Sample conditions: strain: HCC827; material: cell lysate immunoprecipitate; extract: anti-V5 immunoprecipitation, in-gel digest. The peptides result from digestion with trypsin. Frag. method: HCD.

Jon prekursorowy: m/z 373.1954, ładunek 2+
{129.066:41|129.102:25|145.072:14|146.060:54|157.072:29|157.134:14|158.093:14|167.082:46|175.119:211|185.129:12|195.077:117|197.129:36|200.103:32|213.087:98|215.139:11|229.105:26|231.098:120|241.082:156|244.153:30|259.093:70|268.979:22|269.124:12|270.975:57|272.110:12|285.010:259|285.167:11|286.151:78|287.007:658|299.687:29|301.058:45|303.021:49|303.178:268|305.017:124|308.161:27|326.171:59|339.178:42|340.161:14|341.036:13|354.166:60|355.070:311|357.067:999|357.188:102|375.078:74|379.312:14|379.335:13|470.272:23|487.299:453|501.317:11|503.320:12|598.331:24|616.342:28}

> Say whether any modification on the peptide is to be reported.
None.

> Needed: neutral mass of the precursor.
The expression (m/z − 1.00728) × 2 evaluates to 744.376 Da.

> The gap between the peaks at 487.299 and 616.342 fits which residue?
The spacing comes out at 129.043. That corresponds to glutamate (E), residue mass 129.043.

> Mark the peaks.
y5: 487.299
y3: 303.178
y1: 175.119
b2-H2O: 241.082
a2: 231.098
y3-NH3: 286.151
b2: 259.093
y5++: 244.153
y6: 616.342
y6-H2O: 598.331
y5-NH3: 470.272
y1-NH3: 158.093
y3-H2O: 285.167

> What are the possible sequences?
EEALAGR (probable, 90%)

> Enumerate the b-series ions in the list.
b2.

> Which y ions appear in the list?
y1, y3, y5 and y6.